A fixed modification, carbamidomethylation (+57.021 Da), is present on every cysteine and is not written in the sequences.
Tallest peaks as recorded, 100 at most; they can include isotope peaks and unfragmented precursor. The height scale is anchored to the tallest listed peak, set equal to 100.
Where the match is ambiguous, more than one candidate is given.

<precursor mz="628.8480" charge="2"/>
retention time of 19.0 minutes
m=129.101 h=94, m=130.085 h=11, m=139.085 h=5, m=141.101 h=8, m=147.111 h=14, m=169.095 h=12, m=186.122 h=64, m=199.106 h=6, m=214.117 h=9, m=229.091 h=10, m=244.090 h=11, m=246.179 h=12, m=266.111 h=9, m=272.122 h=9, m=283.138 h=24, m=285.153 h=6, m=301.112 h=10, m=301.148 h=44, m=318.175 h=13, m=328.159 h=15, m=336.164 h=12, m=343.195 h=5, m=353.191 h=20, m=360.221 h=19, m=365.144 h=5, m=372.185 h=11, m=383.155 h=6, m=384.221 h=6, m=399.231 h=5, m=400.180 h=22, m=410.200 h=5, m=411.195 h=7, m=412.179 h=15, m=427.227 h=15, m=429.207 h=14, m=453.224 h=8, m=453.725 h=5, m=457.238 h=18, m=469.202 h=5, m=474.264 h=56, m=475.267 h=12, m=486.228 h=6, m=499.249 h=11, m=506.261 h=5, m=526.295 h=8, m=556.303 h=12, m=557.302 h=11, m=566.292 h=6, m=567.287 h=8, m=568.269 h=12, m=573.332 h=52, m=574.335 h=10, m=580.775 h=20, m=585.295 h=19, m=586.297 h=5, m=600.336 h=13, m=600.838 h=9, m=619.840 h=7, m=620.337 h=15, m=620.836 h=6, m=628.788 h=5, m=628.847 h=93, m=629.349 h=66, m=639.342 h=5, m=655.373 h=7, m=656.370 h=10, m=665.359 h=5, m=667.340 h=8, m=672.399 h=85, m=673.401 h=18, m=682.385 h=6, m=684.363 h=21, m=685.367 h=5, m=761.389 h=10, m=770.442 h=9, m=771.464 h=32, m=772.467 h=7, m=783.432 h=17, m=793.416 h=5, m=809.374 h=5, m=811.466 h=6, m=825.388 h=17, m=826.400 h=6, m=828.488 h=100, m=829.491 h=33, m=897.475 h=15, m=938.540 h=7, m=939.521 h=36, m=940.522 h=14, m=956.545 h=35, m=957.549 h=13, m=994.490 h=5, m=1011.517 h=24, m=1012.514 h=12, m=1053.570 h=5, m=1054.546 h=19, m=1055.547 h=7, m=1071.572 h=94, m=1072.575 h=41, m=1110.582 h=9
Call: GKDQGVVVNNVK, probability 0.99
PTMs: none | Elemental formula: C53H93N17O18 | Monoisotopic mass: 1255.6884 Da | Precursor error: -5.6 ppm | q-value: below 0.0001 | Stretches of unproven order: none
Ions assigned:
147.11  y1
246.18  y2
360.22  y3
474.26  y4
573.33  y5
672.40  y6
771.46  y7
828.49  y8
956.55  y9
1071.57  y10
600.34  y11 2+
186.12  b2
301.15  b3
429.21  b4
486.23  b5
585.30  b6
684.36  b7
783.43  b8
897.48  b9
1011.52  b10
506.26  b10 2+
1110.58  b11
129.10  y1-H2O
130.09  y1-NH3
343.20  y3-NH3
457.24  y4-NH3
556.30  y5-NH3
655.37  y6-NH3
811.47  y8-NH3
939.52  y9-NH3
1053.57  y10-H2O
1054.55  y10-NH3
169.10  b2-NH3
283.14  b3-H2O
411.20  b4-H2O
412.18  b4-NH3
469.20  b5-NH3
567.29  b6-H2O
568.27  b6-NH3
667.34  b7-NH3
994.49  b10-NH3
557.30  a6
656.37  a7
619.84  precursor-H2O 2+
620.34  precursor-NH3 2+
628.85  precursor 2+
214.12  internal-VN
229.09  internal-NN
244.09  internal-DQ
285.15  internal-QGV
301.11  internal-DQG
328.16  internal-VNN
372.19  internal-KDQ
384.22  internal-QGVV
400.18  internal-DQGV
427.23  internal-VVNN
475.27  y4 13C
574.34  y5 13C
586.30  b6 13C
600.84  y11 2+ 13C
620.84  precursor-NH3 2+ 13C
629.35  precursor 2+ 13C
673.40  y6 13C
685.37  b7 13C
772.47  y7 13C
829.49  y8 13C
940.52  y9-NH3 13C
957.55  y9 13C
1012.51  b10 13C
1055.55  y10-NH3 13C
1072.58  y10 13C

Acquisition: Cleaved with trypsin. Mass spectrometer Orbitrap Fusion Lumos, fragmentation HCD.